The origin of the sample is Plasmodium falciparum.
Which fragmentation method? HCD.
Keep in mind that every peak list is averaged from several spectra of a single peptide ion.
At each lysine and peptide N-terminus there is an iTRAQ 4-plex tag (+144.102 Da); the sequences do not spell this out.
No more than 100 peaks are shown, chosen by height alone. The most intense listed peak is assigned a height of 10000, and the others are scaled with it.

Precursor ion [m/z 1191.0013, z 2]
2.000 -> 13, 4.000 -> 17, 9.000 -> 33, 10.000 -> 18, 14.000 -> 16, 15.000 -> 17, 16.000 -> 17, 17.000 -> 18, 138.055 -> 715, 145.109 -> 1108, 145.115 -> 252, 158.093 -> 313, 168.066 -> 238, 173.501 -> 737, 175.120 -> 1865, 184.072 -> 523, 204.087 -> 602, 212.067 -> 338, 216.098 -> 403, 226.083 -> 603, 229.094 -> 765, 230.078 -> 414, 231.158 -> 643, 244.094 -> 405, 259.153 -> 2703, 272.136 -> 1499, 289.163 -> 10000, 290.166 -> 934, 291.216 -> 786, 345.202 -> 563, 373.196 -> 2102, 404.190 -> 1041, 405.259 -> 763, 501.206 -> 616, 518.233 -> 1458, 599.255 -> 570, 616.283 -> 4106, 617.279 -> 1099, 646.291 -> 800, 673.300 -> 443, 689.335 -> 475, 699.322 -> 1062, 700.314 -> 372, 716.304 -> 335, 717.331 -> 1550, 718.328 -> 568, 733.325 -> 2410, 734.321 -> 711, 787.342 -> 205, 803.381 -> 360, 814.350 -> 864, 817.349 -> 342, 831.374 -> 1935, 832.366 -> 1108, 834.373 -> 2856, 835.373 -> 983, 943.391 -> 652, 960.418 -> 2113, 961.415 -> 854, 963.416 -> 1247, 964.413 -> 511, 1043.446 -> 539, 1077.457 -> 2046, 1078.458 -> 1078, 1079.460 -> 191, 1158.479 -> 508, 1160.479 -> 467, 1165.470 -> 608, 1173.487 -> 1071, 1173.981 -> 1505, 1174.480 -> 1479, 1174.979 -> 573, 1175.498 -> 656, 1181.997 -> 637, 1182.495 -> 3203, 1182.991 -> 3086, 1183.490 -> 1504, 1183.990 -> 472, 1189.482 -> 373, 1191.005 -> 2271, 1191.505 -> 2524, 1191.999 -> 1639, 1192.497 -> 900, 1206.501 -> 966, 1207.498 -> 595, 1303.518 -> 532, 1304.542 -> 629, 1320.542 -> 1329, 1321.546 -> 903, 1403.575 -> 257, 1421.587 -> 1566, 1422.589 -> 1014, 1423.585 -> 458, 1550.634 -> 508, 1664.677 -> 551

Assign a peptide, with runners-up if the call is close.
NNENTNETNENETSQNDNR
Confidence: very high, 99%
Other contenders: none

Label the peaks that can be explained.
y1 at 175.120, y2 at 289.163, y3 at 404.190, y4 at 518.233, y5 at 646.291, y6 at 733.325, y7 at 834.373, y8 at 963.416, y9 at 1077.457, y10 at 1206.501, y11 at 1320.542, y12 at 1421.587, y13 at 1550.634, y14 at 1664.677, b1 at 259.153, b2 at 373.196, b4 at 616.283, b5 at 717.331, b6 at 831.374, b7 at 960.418, b9 at 1175.498, b10 at 1304.542, y1-17 at 158.093, y2-17 at 272.136, y4-17 at 501.206, y6-17 at 716.304, y7-17 at 817.349, y11-17 at 1303.518, y12-18 at 1403.575, b4-17 at 599.255, b5-18 at 699.322, b6-17 at 814.350, b7-17 at 943.391, b8-18 at 1043.446, b9-17 at 1158.479, a1 at 231.158, a2 at 345.202, a5 at 689.335, a6 at 803.381, precursor-18^2 at 1181.997, precursor-17^2 at 1182.495, precursor^2 at 1191.005, internal NT at 216.098, internal NE-18 at 226.083, internal ND at 230.078, internal NE at 244.094, tag ion at 145.109, y2+i at 290.166, b4+i at 617.279, b5-18+i at 700.314, b5+i at 718.328, y6+i at 734.321, b6+i at 832.366, y7+i at 835.373, b7+i at 961.415, y8+i at 964.413, y9+i at 1078.458, y9+2i at 1079.460, precursor-17^2+i at 1182.991, precursor-17^2+2i at 1183.490, precursor-17^2+3i at 1183.990, precursor^2+i at 1191.505, precursor^2+2i at 1191.999, precursor^2+3i at 1192.497, y10+i at 1207.498, y11+i at 1321.546, y12+i at 1422.589, y12+2i at 1423.585

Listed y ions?
y1, y2, y3, y4, y5, y6, y7, y8, y9, y10, y11, y12, y13 and y14.